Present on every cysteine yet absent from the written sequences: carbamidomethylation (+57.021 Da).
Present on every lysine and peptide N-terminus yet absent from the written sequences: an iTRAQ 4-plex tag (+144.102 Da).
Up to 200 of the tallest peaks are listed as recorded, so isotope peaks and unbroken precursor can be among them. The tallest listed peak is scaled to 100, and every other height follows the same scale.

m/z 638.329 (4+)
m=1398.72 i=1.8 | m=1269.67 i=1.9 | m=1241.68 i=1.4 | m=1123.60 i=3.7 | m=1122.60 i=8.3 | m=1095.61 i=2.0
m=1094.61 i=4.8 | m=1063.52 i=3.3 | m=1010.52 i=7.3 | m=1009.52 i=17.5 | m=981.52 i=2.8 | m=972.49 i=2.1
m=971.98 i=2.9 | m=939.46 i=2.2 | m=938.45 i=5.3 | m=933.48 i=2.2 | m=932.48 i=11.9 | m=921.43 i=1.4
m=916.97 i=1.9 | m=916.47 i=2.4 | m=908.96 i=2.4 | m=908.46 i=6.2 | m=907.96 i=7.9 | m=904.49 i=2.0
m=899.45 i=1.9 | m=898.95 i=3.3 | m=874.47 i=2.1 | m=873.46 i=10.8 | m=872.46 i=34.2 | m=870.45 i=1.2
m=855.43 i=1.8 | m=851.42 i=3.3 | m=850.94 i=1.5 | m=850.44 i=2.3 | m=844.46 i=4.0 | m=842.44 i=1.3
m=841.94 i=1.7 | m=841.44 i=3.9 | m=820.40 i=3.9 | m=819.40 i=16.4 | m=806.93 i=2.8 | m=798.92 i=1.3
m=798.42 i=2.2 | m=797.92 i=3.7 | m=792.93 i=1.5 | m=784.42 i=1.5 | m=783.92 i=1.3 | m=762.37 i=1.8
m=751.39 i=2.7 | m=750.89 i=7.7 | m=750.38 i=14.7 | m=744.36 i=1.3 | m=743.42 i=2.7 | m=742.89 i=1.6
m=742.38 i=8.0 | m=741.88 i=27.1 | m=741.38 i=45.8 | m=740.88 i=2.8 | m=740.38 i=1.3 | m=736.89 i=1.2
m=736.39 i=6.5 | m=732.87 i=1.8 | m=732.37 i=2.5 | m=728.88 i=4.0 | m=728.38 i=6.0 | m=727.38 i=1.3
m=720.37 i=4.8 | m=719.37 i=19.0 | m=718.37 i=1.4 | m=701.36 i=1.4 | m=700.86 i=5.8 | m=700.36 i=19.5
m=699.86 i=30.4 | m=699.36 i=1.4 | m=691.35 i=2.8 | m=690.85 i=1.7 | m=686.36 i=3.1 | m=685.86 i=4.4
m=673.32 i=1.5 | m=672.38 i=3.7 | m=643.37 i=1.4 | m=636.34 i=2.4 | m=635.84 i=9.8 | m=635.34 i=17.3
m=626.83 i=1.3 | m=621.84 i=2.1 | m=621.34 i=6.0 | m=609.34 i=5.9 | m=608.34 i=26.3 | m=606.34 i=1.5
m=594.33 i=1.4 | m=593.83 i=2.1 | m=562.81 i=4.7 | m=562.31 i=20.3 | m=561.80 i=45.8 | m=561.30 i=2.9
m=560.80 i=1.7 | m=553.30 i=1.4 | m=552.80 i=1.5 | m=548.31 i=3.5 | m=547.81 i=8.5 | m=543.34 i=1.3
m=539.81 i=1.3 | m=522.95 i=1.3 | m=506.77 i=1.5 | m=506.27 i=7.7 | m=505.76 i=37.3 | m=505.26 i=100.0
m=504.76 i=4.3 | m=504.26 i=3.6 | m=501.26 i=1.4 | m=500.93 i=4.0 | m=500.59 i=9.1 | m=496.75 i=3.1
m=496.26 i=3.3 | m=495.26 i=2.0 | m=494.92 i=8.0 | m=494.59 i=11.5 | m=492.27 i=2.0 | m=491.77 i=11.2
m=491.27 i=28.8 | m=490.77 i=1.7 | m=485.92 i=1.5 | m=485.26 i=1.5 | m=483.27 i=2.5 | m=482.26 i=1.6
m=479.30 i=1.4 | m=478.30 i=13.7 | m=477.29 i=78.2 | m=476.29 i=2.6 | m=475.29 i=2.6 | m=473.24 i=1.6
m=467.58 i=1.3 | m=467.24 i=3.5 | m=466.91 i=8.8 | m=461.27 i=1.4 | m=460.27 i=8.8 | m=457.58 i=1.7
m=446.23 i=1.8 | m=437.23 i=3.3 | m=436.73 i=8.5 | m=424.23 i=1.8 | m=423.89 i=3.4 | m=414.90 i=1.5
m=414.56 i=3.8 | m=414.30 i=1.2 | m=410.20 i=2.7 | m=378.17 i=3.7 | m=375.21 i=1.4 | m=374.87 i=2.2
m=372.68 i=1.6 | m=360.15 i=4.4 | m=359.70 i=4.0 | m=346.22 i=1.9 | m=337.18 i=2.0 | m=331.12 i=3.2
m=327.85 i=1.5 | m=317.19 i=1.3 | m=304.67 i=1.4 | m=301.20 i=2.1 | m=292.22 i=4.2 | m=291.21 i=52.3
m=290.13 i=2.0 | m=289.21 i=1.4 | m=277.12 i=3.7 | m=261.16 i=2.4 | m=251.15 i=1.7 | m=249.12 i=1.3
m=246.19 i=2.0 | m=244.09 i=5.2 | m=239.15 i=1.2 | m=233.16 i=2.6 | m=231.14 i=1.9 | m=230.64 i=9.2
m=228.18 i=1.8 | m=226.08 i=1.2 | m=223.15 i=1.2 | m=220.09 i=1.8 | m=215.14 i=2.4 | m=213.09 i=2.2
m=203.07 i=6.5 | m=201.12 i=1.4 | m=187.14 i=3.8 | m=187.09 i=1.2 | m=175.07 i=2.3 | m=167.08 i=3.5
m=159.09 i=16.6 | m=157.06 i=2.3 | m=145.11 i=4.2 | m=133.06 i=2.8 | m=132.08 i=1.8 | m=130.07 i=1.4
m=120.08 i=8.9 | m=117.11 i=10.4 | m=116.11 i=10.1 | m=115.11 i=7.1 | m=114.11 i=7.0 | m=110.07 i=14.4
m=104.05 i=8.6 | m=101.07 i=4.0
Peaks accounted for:
505.26  b7++
477.29  y2
291.21  y1
741.38  b11-H2O++
561.80  b8++
505.76  b7++ iso1
872.46  b6
699.86  b10++
741.88  b11-H2O++ iso1
608.34  y3
562.31  b8++ iso1
700.36  b10++ iso1
719.37  y4-NH3
1009.52  b7
635.34  b9++
159.09  Imm-W
750.38  b11++
110.07  Imm-H
478.30  y2 iso1
873.46  b6 iso1
117.11  reporter
116.11  reporter
635.84  b9++ iso1
230.64  y2-NH3++
500.59  b11+++
120.08  Imm-F
460.27  y2-NH3
466.91  b10+++
104.05  Imm-M
436.73  b6++
1122.60  b8
742.38  b11-H2O++ iso2
907.96  b14++
506.27  b7++ iso2
750.89  b11++ iso1
1010.52  b7 iso1
115.11  reporter
114.11  reporter
736.39  y4
203.07  internal SD
908.46  b14++ iso1
609.34  y3 iso1
700.86  b10++ iso2
938.45  y6
244.09  internal DQ
720.37  y4-NH3 iso1
1094.61  a8
562.81  b8++ iso2
360.15  internal FET-H2O
292.22  y1 iso1
145.11  cleaved tag
101.07  Imm-Q
500.93  b11+++ iso1
844.46  a6
841.44  b13-H2O++
187.14  internal TL-CO
672.38  b4
277.12  internal FE
378.17  internal FET
1123.60  b8 iso1
797.92  b12-H2O++
467.24  b10+++ iso1
423.89  b9+++
496.26  b7-H2O++
898.95  b14-H2O++
851.42  y5
437.23  b6++ iso1
331.12  internal SDQ
496.75  b7-NH3++
971.98  b15++
981.52  a7
691.35  b10-NH3++
806.93  b12++
743.42  b5
751.39  b11++ iso2
233.16  internal LF-CO
636.34  b9++ iso2
261.16  internal LF
908.96  b14++ iso2
215.14  internal TL
175.07  internal SD-CO
850.44  b13++
798.42  b12-H2O++ iso1
939.46  y6 iso1
374.87  b8+++
972.49  b15++ iso1
874.47  b6 iso2
1095.61  a8 iso1
337.18  b7+++
1269.67  b9
231.14  y2-NH3++ iso1
899.45  b14-H2O++ iso1
1398.72  b10
424.23  b9+++ iso1
855.43  b6-NH3
251.15  internal HL
690.85  b10-H2O++
841.94  b13-H2O++ iso1
742.89  b11-H2O++ iso3
552.80  b8-H2O++
850.94  b13++ iso1
506.77  b7++ iso3
461.27  y2-NH3 iso1
1241.68  a9
201.12  internal LS
479.30  y2 iso2
921.43  y6-NH3
304.67  y3++
701.36  b10++ iso3
553.30  b8-H2O++ iso1
375.21  b8+++ iso1
501.26  b11+++ iso2
798.92  b12-H2O++ iso2
842.44  b13-H2O++ iso2
543.34  b3
249.12  internal FE-CO
467.58  b10+++ iso2
626.83  b9-NH3++
414.30  b2
223.15  internal HL-CO
239.15  y2++
Top hit: LREEAEHLFETLSDQMWK - 99%
Modifications: only the fixed ones
Elemental formula: C108[13C]6H176N28[15N]2O34S
Monoisotopic mass: 2549.2828 Da
Matched intensity: 80%
Backbone bonds with an ion: 16 of 17
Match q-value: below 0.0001
Protein match: Tektin-5 (Tekt5, G5E8A8)
Location: 317-334
Neutral mass: 2549.287 Da

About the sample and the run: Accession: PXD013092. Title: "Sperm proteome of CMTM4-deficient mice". The sample material stems from Mus musculus. The sample: material: sperm; itraq mix: Cmtm4 knockout and wild type. Protein cleavage by trypsin. Mass spectrometer used: Q Exactive.